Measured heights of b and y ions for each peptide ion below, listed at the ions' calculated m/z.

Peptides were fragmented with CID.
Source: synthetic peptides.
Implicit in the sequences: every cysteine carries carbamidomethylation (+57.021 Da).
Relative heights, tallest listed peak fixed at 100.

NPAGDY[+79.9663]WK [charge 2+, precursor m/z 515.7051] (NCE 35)
212.103 23 b2
283.140 14 b3
333.192 3 y2
340.162 3 b4
374.639 2 y5^2
410.157 20 y6^2
455.188 5 b5
458.684 96 y7^2
576.222 9 y3
691.249 11 y4
698.218 2 b6
748.270 100 y5
819.307 32 y6
884.297 4 b7
916.360 4 y7

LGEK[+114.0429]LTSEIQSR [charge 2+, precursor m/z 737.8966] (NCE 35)
262.151 14 y2
300.155 2 b3
390.210 29 y3
410.712 2 y7^2
422.232 2 b7^2
467.254 4 y8^2
503.294 43 y4
542.293 35 b4
543.295 11 b9^2
588.323 36 y9^2
607.325 7 b10^2
632.336 26 y5
650.841 2 b11^2
652.844 15 y10^2
655.377 56 b5
681.355 100 y11^2
719.368 48 y6
756.425 26 b6
820.416 91 y7
843.457 13 b7
933.500 56 y8
972.500 16 b8
1085.584 23 b9
1175.638 3 y9
1213.642 14 b10
1300.674 5 b11

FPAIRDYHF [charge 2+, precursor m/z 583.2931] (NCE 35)
245.128 3 b2
303.145 7 y2
316.166 2 b3
461.233 7 y7^2
466.208 41 y3
500.754 100 b8^2
509.759 89 y8^2
700.378 64 b6
737.337 5 y5
850.421 5 y6
863.441 13 b7
921.458 13 y7
1000.500 5 b8
1018.510 2 y8

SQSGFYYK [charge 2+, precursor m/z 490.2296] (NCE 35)
147.113 1 y1
216.098 41 b2
303.130 5 b3
310.176 3 y2
446.714 3 y7^2
473.239 33 y3
507.220 2 b5
620.308 2 y4
670.283 2 b6
677.329 20 y5
764.361 100 y6
833.346 3 b7

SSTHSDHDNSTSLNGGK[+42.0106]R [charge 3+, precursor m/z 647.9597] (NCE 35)
287.159 3 y5^2
345.224 5 y2
402.246 9 y3
413.178 4 b4
434.165 16 b8^2
437.741 2 y8^2
459.267 49 y4
491.186 18 b9^2
500.210 3 b5
534.703 28 b10^2
538.278 3 y10^2
573.310 100 y5
585.226 33 b11^2
595.792 4 y11^2
615.237 11 b6
628.742 23 b12^2
664.321 4 y12^2
685.284 31 b13^2
686.394 41 y6
721.835 2 y13^2
742.306 46 b14^2
752.296 5 b7
765.351 13 y14^2
770.817 9 b15^2
773.426 60 y7
799.327 1 b16^2
833.880 7 y15^2
867.323 5 b8
874.474 18 y8
884.404 20 y16^2
961.506 10 y9
981.366 5 b9
1068.398 3 b10
1075.549 5 y10
1169.445 2 b11
1190.576 1 y11
1256.477 2 b12
1369.562 2 b13

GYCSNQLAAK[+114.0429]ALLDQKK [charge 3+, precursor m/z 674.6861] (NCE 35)
221.092 3 b2
381.123 6 b3
403.266 3 y3
468.155 1 b4
518.293 2 y4
564.840 2 y9^2
600.359 3 y10^2
631.377 3 y5
639.798 2 b11^2
656.901 7 y11^2
720.930 5 y12^2
744.461 1 y6
777.952 7 y13^2
810.396 1 b14^2
815.499 1 y7
821.468 77 y14^2
901.483 100 y15^2

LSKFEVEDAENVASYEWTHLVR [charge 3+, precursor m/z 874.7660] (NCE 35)
274.187 3 y2
313.193 2 y5^2
329.218 3 b3
352.703 1 b6^2
387.271 7 y3
406.232 3 y6^2
417.224 1 b7^2
470.754 2 y7^2
474.737 3 b8^2
476.287 10 b4
510.256 2 b9^2
524.330 10 y4
552.285 3 y8^2
574.777 4 b10^2
595.801 6 y9^2
605.329 10 b5
625.378 13 y5
631.320 14 y10^2
680.854 4 y11^2
681.333 9 b12^2
704.398 12 b6
716.851 10 b13^2
737.875 11 y12^2
760.367 11 b14^2
802.397 20 y13^2
811.457 22 y6
833.440 17 b7
837.915 52 y14^2
895.429 14 y15^2
906.420 5 b16^2
940.500 19 y7
948.467 13 b8
959.950 27 y16^2
999.460 7 b17^2
1009.484 53 y17^2
1019.504 6 b9
1049.984 5 b18^2
1074.006 56 y18^2
1103.563 14 y8
1118.513 7 b19^2
1147.540 100 y19^2
1148.547 10 b10
1175.055 9 b20^2
1190.595 28 y9
1211.587 11 y20^2
1224.589 16 b21^2
1255.103 3 y21^2
1261.632 25 y10
1262.590 17 b11
1360.701 3 y11
1361.658 3 b12
1432.695 4 b13
1474.744 3 y12
1519.728 2 b14
1674.823 1 y14
1811.833 1 b16

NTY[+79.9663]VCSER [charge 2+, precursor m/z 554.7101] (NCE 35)
175.119 5 y1
216.098 39 b2
304.162 6 y2
391.194 27 y3
459.128 31 b3
497.689 49 y7^2
551.224 3 y4
650.293 78 y5
718.227 8 b5
805.259 2 b6
893.322 100 y6
934.301 2 b7
994.370 1 y7

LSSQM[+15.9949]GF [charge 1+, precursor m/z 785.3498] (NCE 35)
223.108 1 y2
370.143 70 y3
416.214 20 b4
498.202 22 y4
563.249 83 b5
585.234 100 y5
620.271 49 b6
672.266 14 y6

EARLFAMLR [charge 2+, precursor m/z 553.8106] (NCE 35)
175.119 4 y1
288.203 2 y2
357.188 2 b3
419.243 3 y3
453.771 36 y7^2
489.289 100 y8^2
617.341 2 b5
637.349 12 y5
688.378 3 b6
750.433 10 y6
819.418 8 b7
932.502 12 b8